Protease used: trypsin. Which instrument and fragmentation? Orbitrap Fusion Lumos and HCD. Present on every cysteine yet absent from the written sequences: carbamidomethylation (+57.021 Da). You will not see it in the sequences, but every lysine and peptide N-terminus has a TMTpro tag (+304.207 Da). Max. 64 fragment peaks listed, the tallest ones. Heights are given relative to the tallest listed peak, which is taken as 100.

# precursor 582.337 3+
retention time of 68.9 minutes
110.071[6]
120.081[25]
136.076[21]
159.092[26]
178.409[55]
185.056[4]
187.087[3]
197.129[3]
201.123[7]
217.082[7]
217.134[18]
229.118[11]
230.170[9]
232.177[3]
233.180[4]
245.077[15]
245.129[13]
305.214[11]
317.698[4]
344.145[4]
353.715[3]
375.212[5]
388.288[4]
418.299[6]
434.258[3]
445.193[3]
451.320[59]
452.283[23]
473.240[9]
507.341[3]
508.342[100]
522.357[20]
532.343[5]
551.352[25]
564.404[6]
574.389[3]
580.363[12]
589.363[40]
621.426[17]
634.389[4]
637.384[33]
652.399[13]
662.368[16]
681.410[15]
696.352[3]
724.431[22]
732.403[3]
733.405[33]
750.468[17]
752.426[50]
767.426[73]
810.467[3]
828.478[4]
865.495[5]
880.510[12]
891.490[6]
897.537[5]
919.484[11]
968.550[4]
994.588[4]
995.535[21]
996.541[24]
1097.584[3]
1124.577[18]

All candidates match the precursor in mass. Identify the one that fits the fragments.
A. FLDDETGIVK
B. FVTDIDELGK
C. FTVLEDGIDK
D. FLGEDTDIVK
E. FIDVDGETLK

B. How many b and y ions match? 2 for A, 12 for B, 3 for C, 3 for D and 3 for E.

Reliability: confident
Interpreted peaks: 120.08 (Imm-F) | 201.12 (int. VT) | 217.08 (int. TD) | 229.12 (int. DI) | 245.08 (int. DE) | 305.21 (whole tag) | 344.15 (int. DID) | 445.19 (int. TDID) | 451.32 (y1) | 452.28 (b1) | 508.34 (y2) | 551.35 (b2) | 621.43 (y3) | 634.39 (b3-H2O) | 652.40 (b3) | 750.47 (y4) | 767.43 (b4) | 865.50 (y5) | 880.51 (b5) | 995.54 (b6) | 996.54 (b6 M+1) | 1124.58 (b7)